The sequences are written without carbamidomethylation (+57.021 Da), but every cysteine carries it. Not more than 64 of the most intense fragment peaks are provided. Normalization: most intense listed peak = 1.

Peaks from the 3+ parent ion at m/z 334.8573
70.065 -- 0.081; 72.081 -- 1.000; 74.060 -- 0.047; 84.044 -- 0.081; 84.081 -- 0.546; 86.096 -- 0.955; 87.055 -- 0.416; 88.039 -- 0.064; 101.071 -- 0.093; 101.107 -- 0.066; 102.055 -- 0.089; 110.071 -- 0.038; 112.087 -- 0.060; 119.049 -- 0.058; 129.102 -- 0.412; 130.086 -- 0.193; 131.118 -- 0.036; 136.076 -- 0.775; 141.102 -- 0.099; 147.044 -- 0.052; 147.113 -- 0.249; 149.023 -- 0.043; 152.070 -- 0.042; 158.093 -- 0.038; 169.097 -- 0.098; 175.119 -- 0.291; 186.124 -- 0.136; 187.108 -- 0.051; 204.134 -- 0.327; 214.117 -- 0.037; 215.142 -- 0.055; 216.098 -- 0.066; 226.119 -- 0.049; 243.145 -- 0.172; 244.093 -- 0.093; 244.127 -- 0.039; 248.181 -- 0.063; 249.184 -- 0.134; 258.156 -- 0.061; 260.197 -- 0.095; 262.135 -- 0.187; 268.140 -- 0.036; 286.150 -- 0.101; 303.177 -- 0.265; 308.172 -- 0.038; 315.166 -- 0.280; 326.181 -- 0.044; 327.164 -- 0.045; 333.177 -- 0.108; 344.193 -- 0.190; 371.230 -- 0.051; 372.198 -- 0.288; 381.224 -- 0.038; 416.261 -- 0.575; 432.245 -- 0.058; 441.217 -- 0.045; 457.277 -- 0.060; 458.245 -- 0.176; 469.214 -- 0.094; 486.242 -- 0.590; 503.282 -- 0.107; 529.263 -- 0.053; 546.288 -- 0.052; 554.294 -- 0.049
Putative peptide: KNTLNVEGK
Match confidence: firm, 99%
Monoisotopic mass: 1001.5506 Da | Matched intensity: 57% | Backbone bonds with an ion: 7 of 8 | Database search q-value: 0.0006 | From protein: Lipoprotein (F7218_01875, A0A7K1NZ10) | Protein's organism: Helicobacter pylori | Residues whose order the peaks leave open: K1-N2
Peak identities: y1 at 147.11, y1²⁺ at 74.06, y2 at 204.13, y3 at 333.18, y4 at 432.25, y5 at 546.29, b2 at 243.15, b3 at 344.19, b4 at 457.28, y1-H2O at 129.10, y1-NH3 at 130.09, y2-H2O at 186.12, y2-NH3 at 187.11, y3-H2O at 315.17, y5-NH3 at 529.26, y7-NH3²⁺ at 372.20, b2-NH3 at 226.12, b3-H2O at 326.18, b3-NH3 at 327.16, b5-NH3 at 554.29, a1 at 101.11, int NV at 214.12, int NT at 216.10, imm. V at 72.08, imm. E-H2O at 84.04, imm. K-NH3 at 84.08, imm. L/I at 86.10, imm. N at 87.06, imm. E at 102.06

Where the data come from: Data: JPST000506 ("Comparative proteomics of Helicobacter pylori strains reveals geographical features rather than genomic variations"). Sample details: organism: Helicobacter pylori. Protease used: trypsin.